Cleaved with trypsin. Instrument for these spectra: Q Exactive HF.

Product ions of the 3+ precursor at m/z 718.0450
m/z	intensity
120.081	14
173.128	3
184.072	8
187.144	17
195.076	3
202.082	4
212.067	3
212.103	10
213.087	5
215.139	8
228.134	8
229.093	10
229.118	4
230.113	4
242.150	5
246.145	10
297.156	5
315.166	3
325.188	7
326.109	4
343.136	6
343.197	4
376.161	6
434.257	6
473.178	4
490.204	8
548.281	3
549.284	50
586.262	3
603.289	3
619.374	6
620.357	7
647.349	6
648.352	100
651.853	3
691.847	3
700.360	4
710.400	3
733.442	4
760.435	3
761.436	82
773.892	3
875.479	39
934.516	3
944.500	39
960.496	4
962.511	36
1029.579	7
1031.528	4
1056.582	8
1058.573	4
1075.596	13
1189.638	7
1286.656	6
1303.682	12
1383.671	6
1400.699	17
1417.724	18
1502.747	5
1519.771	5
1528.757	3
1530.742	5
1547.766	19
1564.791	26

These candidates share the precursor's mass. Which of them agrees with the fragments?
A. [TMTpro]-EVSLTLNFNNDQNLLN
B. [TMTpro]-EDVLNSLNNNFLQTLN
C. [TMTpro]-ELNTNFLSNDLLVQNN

B: [TMTpro]-EDVLNSLNNNFLQTLN.

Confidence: confident, 99%
Fragment annotation:
ion	m/z
y(2)	246.15
b(1)	434.26
b(2)	549.28
b(3)	648.35
b(4)	761.44
b(5)	875.48
b(6)	962.51
b(7)	1075.60
b(8)	1189.64
b(9)	1303.68
b(10)	1417.72
b(11)	1564.79
y(2)-H2O	228.13
y(2)-NH3	229.12
b(6)-H2O	944.50
b(7)-NH3	1058.57
b(9)-NH3	1286.66
b(10)-NH3	1400.70
b(11)-NH3	1547.77
a(3)	620.36
a(4)	733.44
a(6)	934.52
internal-NS-H2O	184.07
internal-TL-CO	187.14
internal-NS	202.08
internal-QT-H2O	212.10
internal-TL	215.14
internal-NN	229.09
internal-QT	230.11
internal-LQ	242.15
internal-LNS-H2O	297.16
internal-LNS	315.17
internal-LQT-H2O	325.19
internal-NNN	343.14
internal-LQT	343.20
internal-NNF	376.16
internal-NNNF	490.20
immonium F	120.08